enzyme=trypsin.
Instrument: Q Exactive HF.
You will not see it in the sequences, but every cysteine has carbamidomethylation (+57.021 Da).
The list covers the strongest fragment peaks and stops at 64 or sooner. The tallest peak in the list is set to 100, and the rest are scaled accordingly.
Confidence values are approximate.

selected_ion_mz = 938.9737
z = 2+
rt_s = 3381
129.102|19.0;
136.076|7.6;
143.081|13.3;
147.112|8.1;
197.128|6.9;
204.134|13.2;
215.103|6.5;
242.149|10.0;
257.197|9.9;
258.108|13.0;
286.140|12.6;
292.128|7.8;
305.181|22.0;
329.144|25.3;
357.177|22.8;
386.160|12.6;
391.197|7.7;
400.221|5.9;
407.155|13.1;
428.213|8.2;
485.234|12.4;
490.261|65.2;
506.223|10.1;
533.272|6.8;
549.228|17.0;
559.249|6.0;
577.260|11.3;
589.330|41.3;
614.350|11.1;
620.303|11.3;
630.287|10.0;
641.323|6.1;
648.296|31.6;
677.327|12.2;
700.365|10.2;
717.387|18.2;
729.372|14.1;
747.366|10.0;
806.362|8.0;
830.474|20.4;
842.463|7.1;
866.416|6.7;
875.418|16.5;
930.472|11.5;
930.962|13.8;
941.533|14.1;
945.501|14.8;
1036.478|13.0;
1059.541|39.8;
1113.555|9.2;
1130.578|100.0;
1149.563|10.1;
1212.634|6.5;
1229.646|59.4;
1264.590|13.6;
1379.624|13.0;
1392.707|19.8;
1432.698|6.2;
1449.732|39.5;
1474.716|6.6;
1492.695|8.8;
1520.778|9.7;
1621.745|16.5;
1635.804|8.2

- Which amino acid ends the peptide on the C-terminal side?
  Lysine, symbol K.

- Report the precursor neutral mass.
  Subtract 1.00728 from the m/z and multiply the result by 2: 1875.933 Da.

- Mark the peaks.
  147.112 (y(1) +K), 204.134 (y(2) +G), 305.181 (y(3) +T), 490.261 (y(5) +GQ), 589.330 (y(6) +V), 717.387 (y(7) +Q), 830.474 (y(8) +L), 945.501 (y(9) +D), 1059.541 (y(10) +N), 1130.578 (y(11) +A), 1229.646 (y(12) +V), 1392.707 (y(13) +Y), 1449.732 (y(14) +G), 1520.778 (y(15) +A), 1635.804 (y(16) +D), 143.081 (b(2) +AA), 242.149 (b(3) +V), 357.177 (b(4) +D), 428.213 (b(5) +A), 485.234 (b(6) +G), 648.296 (b(7) +Y), 747.366 (b(8) +V), 129.102 (y(1)-H2O), 700.365 (y(7)-NH3), 1113.555 (y(11)-NH3), 1432.698 (y(14)-NH3), 630.287 (b(7)-H2O), 400.221 (a(5)), 620.303 (a(7)), 215.103 (int(VD)), 286.140 (int(AVD)), 292.128 (int(AGY)), 391.197 (int(AGYV)), 407.155 (int(DAGY)), 136.076 (imm Y)

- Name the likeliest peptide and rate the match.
  - AAVDAGYVANDLQVGQTGK | 0.99
Probably mixed in: KKEIDDLVMECLQEK/2 at m/z 939.47, with 257.197 (b(2)), 614.350 (b(5)), 677.327 (y(5)), 729.372 (b(6)), 842.463 (b(7)), 941.533 (b(8)), 1036.478 (y(8)), 1149.563 (y(9)), 1264.590 (y(10)), 1379.624 (y(11)), 1474.716 (b(12)), 1492.695 (y(12)), 1621.745 (y(13))